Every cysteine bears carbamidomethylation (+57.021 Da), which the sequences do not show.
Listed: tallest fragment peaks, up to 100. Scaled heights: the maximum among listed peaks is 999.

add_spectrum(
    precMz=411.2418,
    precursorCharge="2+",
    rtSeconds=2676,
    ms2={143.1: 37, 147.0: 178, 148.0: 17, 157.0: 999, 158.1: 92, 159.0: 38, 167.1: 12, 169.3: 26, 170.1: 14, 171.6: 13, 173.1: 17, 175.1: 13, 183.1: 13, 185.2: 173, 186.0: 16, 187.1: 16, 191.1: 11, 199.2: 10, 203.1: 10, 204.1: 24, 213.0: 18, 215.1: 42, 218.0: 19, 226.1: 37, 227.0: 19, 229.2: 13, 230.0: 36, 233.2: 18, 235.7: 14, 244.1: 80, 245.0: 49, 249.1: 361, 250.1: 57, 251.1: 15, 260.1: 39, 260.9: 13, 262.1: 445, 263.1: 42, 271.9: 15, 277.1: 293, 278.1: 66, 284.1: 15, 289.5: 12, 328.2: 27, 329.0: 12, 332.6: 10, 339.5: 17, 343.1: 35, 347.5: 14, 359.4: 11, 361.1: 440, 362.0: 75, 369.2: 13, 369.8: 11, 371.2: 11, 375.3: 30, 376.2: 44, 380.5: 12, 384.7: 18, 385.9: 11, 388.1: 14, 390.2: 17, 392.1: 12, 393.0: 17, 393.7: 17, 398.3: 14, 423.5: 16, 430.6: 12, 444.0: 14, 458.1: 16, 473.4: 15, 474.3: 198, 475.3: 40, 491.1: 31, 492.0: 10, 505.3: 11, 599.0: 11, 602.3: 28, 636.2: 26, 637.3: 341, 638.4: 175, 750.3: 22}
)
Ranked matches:
  AIYIVDK - 99%
Monoisotopic mass: 820.4695 Da | Explained intensity: 60% | Backbone bonds with an ion: 6 of 6 | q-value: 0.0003 | Measured neutral mass: 820.469 Da | Order taken from the database: none
Labelled peaks:
a2 157.0
y2 262.1
y3 361.1
y5 637.3
y4 474.3
y1 147.0
y5 iso1 638.4
b2 185.2
y2-H2O 244.1
y3 iso1 362.0
y4 iso1 475.3
y3-H2O 343.1
y6 750.3

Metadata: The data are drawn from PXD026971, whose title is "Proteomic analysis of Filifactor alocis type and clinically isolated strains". The sample was sourced from Filifactor alocis. Digest: trypsin. The mass spectrometer used was Orbitrap Fusion, with HCD as the fragmentation method. The fragment scans are low resolution (about ±0.5 m/z).